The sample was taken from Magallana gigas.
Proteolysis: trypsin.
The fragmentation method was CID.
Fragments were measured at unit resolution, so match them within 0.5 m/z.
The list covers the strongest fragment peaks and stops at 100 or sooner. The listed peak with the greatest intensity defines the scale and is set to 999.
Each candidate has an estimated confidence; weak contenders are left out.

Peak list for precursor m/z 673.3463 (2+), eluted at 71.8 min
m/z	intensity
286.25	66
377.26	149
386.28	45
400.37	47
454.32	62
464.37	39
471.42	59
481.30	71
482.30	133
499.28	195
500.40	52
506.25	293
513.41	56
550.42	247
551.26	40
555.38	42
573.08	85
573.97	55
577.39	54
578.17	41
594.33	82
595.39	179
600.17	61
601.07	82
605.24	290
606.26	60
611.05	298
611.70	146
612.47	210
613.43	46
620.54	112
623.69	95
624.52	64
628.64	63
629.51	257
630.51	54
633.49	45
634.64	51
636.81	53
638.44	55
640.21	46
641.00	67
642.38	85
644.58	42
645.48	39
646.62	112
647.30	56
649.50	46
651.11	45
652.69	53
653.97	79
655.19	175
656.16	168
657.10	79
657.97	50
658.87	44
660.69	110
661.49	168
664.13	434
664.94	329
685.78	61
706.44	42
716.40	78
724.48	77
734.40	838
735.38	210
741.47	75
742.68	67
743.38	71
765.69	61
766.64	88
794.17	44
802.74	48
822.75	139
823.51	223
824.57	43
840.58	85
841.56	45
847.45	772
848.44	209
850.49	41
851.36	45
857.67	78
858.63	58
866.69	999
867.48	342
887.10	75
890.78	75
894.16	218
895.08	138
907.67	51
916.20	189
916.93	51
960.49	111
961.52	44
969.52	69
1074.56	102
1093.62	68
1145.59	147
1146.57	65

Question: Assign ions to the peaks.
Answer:
| m/z | ion |
|---|---|
| 377.26 | y3 |
| 386.28 | b4 |
| 471.42 | a5 |
| 481.30 | b5-H2O |
| 482.30 | b5-NH3 |
| 499.28 | b5 |
| 500.40 | b5 iso1 |
| 506.25 | y4 |
| 594.33 | b6-H2O |
| 595.39 | b6-NH3 |
| 605.24 | y5 |
| 606.26 | y5 iso1 |
| 612.47 | b6 |
| 613.43 | b6 iso1 |
| 664.13 | prec-H2O^2 |
| 716.40 | y6-H2O |
| 724.48 | b7-NH3 |
| 734.40 | y6 |
| 735.38 | y6 iso1 |
| 741.47 | b7 |
| 823.51 | b8-NH3 |
| 824.57 | b8-NH3 iso1 |
| 840.58 | b8 |
| 841.56 | b8 iso1 |
| 847.45 | y7 |
| 848.44 | y7 iso1 |
| 960.49 | y8 |
| 961.52 | y8 iso1 |
| 969.52 | b9 |
| 1074.56 | y9 |
| 1145.59 | y10 |
| 1146.57 | y10 iso1 |

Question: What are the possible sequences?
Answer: VTANLIEVESDR
Assignment confidence: strong, 90%

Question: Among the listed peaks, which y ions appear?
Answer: y3, y4, y5, y6, y7, y8, y9 and y10.

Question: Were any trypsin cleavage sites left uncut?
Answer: No missed sites.